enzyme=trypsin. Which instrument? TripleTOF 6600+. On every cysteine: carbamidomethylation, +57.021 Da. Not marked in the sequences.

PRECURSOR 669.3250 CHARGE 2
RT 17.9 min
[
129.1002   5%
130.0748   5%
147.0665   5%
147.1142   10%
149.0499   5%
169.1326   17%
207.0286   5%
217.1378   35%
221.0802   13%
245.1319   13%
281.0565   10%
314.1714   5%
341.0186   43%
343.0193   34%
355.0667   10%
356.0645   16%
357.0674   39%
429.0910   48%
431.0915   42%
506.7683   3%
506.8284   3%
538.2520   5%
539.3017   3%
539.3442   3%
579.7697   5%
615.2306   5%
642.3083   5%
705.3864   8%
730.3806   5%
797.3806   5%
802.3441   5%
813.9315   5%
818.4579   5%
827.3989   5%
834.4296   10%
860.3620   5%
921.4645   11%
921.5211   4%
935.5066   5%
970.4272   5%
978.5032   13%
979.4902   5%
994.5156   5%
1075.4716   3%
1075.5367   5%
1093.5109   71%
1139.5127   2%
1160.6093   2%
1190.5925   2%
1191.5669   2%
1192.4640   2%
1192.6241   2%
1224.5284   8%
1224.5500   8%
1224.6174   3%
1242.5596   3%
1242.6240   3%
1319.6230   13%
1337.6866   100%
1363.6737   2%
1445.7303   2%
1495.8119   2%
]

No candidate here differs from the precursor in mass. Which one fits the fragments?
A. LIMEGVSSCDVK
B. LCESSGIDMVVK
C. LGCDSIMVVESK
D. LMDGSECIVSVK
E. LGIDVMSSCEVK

Best fit: D
The number of matched b and y ions is 3 for A, 2 for B, 2 for C, 8 for D and 2 for E.

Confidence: 99%
Explained peaks:
y1-H2O	129.1002
y1	147.1142
a2	217.1378
b2	245.1319
y10-H2O++	538.2520
b6-H2O	615.2306
y6	705.3864
y7	834.4296
y8	921.4645
y9	978.5032
y10	1093.5109
y11	1224.5500